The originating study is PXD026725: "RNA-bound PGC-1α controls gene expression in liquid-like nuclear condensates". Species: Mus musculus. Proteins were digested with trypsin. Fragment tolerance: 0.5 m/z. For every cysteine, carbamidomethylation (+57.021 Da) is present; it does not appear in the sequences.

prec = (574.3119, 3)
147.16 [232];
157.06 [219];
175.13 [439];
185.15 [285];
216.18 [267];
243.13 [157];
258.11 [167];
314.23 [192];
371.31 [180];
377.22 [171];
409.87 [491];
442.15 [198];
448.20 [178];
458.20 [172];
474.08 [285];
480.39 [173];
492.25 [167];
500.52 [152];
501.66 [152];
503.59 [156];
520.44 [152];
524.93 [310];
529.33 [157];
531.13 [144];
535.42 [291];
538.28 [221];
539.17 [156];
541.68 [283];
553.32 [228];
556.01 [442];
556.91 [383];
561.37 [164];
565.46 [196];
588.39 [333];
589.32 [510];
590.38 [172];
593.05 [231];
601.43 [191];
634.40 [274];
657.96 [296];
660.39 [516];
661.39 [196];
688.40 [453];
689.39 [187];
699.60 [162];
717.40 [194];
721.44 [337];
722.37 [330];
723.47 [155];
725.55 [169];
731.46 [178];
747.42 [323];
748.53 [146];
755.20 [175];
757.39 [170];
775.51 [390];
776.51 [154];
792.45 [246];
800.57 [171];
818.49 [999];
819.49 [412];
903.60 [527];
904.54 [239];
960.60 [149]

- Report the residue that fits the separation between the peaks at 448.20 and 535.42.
  A difference of 87.22 is observed; it matches serine (S), residue mass 87.03.

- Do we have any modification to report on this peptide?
  Negative.

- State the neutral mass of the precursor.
  1719.914 Da, i.e. (m/z − 1.00728) × 3.

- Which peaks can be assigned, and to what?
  {"147.16": "y1 +K", "377.22": "y3 +TE", "448.20": "y4 +A", "535.42": "y5 +S", "634.40": "y6 +V", "721.44": "y7 +S", "818.49": "y8 +P", "409.87": "y8++", "474.08": "y9++ +K", "725.55": "y14++", "589.32": "b5", "688.40": "b6 +V", "775.51": "b7 +S", "903.60": "b8 +K", "561.37": "a5", "590.38": "b5 M+1", "689.39": "b6 M+1", "776.51": "b7 M+1", "819.49": "y8 M+1", "904.54": "b8 M+1"}

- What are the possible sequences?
  DRLGFVSKPSVSATEK
Match confidence: 0.99

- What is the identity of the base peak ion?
  That peak, m/z 818.49, is y8: the last 8 residues (PSVSATEK), charge 1+.